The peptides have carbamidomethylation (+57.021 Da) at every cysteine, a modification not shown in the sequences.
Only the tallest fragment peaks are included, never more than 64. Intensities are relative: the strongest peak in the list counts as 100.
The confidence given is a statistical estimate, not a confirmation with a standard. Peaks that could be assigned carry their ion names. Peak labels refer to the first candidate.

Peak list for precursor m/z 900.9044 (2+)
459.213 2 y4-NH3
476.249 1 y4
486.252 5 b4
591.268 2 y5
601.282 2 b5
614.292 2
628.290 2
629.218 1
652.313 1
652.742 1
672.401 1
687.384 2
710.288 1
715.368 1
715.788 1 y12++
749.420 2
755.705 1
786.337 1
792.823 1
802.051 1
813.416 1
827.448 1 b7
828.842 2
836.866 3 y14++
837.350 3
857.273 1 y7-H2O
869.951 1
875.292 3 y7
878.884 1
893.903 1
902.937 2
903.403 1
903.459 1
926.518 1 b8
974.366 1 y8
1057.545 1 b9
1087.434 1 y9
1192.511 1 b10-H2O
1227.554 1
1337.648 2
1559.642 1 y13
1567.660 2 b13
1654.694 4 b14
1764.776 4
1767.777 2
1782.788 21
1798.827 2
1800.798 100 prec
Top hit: KLEDDILVMDDQNSK and a calcium ion in place of two protons (+37.947 Da), position not fixed by the fragments
Conf.: highly likely
Also possible: none in contention
From protein: Myosin-11 (Myh11, O08638)
Protein's organism: Mus musculus

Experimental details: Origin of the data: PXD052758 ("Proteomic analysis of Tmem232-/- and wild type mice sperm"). Species: Mus musculus. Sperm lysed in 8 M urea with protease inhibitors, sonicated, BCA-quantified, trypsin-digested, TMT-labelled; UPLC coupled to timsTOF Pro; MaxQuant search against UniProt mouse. The sample: material: sperm from caudal epididymis; time: 8 weeks old; multiplexed genotypes: Tmem232 knockout and wild type. The protease used was trypsin. Data were collected on timsTOF Pro. Charge deconvolution was applied to those fragments whose charge was readable.